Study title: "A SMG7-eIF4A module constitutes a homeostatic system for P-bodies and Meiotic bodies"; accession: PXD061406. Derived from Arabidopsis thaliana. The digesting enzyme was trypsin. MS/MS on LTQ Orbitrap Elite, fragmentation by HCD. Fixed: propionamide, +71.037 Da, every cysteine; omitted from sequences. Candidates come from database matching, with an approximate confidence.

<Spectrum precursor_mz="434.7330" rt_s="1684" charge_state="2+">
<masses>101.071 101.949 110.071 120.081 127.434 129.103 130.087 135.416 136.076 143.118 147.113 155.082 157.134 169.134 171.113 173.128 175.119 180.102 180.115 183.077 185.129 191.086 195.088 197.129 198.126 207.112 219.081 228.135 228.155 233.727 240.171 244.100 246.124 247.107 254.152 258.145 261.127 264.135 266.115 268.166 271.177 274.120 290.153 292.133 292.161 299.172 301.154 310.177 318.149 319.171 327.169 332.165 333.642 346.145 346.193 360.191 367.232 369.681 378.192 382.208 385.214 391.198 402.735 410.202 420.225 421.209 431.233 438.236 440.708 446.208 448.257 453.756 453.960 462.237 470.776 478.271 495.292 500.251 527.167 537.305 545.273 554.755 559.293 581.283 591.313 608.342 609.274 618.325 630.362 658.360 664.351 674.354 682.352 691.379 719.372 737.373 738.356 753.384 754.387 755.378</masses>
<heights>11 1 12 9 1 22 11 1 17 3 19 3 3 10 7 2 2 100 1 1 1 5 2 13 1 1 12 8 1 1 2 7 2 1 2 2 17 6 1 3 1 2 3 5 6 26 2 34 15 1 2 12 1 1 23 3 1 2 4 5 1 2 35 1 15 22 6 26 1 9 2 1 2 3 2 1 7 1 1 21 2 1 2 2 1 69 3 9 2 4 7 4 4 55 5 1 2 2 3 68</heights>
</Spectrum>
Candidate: IM[Oxidation]AVQYK, probability 99%
Calculated mass: 867.4524 Da
Share of listed intensity explained: 65%
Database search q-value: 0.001
Observed mass: 867.451 Da
Peak annotations: 101.071 imm(Q), 129.103 y(1)-H2O, 130.087 y(1)-NH3, 136.076 imm(Y), 147.113 y(1), 197.129 b(2)-CH4SO, 261.127 b(2), 268.166 b(3)-CH4SO, 299.172 internal AVQ, 310.177 y(2), 318.149 internal M[Oxidation]AV, 332.165 b(3), 346.193 y(6)-CH4SO 2+, 367.232 b(4)-CH4SO, 369.681 y(6)-NH3 2+, 378.192 y(6) 2+, 391.198 internal VQY, 402.735 precursor-CH4SO 2+, 420.225 y(3)-H2O, 421.209 y(3)-NH3, 431.233 b(4), 438.236 y(3), 446.208 internal M[Oxidation]AVQ, 462.237 internal AVQY, 495.292 b(5)-CH4SO, 537.305 y(4), 559.293 b(5), 591.313 y(5)-NH3, 608.342 y(5), 658.360 b(6)-CH4SO, 691.379 y(6)-CH4SO, 738.356 y(6)-NH3, 755.378 y(6)